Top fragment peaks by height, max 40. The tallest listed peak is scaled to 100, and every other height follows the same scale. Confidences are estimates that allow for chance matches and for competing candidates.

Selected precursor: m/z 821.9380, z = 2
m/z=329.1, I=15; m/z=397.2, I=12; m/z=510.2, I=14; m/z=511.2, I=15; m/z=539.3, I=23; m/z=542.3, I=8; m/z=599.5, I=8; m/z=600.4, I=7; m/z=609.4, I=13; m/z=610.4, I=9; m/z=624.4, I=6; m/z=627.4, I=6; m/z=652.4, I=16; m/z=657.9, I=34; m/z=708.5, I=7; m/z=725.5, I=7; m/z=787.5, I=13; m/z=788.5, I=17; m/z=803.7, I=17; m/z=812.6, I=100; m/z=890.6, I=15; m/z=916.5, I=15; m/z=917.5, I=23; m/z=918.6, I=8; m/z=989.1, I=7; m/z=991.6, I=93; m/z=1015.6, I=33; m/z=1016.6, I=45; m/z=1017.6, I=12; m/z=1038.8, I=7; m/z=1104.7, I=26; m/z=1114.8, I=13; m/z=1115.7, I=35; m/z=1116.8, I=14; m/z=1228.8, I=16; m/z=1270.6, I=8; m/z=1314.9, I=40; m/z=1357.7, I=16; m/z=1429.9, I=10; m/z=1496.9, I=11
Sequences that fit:
  (cam)-VGDPLITC(cam)DLELIK, probability 0.70
Observed mass: 1641.861 Da
Interpreted peaks: y7 = 890.6, y8 +T = 991.6, y9 +I = 1104.7, y10^2 +L = 609.4, y11 +P = 1314.9, y11^2 = 657.9, y12 +D = 1429.9, b3 +(cam)-VGD = 329.1, b5 +PL = 539.3, b6 +I = 652.4, b11 = 1270.6, b13 +LI = 1496.9, a5 = 511.2, a6 = 624.4, a7 = 725.5, precursor-H2O^2 = 812.6

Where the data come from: Sample from Bacillus subtilis subsp. subtilis str. 168. Sample conditions: strain: 168 trp+; material: cells; extract: trypsin digest; method: LTQ Orbitrap Elite, CID. Proteolytic enzyme: trypsin. Dissociation method: CID. Fragments were measured at unit resolution, so match them within 0.5 m/z.